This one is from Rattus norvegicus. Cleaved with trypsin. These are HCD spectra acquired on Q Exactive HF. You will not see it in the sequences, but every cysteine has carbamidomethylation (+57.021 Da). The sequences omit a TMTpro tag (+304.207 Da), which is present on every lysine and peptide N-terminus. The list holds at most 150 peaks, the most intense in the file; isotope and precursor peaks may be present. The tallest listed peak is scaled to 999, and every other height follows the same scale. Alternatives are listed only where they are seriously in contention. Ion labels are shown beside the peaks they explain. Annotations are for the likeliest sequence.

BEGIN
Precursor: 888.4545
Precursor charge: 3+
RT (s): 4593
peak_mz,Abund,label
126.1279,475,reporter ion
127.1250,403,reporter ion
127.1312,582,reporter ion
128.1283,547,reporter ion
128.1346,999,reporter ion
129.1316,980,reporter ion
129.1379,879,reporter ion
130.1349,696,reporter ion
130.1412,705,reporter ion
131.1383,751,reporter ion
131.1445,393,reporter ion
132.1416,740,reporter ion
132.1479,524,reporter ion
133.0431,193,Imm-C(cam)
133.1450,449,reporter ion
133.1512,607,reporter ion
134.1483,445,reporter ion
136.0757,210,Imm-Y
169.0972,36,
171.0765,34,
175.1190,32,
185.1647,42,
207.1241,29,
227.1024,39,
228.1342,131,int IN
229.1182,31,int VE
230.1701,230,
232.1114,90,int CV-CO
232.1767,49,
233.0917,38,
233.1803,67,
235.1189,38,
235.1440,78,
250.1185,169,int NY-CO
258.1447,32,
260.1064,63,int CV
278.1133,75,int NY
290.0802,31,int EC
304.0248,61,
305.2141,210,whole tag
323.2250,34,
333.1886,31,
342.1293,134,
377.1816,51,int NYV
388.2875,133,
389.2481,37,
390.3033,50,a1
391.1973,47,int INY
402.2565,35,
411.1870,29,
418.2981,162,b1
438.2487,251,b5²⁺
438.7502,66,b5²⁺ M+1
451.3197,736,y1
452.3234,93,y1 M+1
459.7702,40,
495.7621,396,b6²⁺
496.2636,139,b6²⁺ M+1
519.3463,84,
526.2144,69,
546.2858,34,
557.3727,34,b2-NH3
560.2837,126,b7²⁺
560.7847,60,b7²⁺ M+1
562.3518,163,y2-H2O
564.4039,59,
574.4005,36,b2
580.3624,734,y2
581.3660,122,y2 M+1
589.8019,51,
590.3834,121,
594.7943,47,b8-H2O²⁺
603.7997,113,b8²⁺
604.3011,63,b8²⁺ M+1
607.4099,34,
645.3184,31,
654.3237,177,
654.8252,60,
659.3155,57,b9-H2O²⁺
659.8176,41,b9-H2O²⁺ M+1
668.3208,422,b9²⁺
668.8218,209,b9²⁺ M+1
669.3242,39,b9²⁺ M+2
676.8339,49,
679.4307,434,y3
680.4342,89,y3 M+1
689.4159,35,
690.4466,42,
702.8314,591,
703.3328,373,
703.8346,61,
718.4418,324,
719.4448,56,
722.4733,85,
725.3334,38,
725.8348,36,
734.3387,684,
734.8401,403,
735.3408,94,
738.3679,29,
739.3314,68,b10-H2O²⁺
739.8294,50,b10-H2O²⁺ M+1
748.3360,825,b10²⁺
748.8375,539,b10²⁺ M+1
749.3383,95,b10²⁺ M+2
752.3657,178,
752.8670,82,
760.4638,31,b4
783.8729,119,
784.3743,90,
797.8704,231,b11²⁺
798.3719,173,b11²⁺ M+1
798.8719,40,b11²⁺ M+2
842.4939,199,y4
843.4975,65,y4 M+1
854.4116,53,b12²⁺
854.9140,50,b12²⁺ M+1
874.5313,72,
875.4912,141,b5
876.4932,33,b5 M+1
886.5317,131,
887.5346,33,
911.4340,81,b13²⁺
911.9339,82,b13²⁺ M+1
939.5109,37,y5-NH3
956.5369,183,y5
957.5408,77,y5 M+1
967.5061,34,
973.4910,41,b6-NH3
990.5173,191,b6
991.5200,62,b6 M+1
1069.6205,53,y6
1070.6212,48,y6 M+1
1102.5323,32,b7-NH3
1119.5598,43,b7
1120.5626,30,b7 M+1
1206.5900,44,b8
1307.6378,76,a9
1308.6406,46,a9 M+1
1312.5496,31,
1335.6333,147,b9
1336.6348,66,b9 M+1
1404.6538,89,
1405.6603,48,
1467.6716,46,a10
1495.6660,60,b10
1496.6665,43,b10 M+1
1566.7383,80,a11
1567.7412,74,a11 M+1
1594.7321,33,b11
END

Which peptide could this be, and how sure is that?
LRGEDDESECVINYVEK
Probability correct: 99%

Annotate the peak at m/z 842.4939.
m/z: 842.4939 | Ion: y4 | Description: the last 4 residues (YVEK), charge 1+

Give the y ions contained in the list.
y1, y2, y3, y4, y5 and y6.

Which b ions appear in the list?
b1, b2, b4, b5, b6, b7, b8, b9, b10, b11, b12 and b13.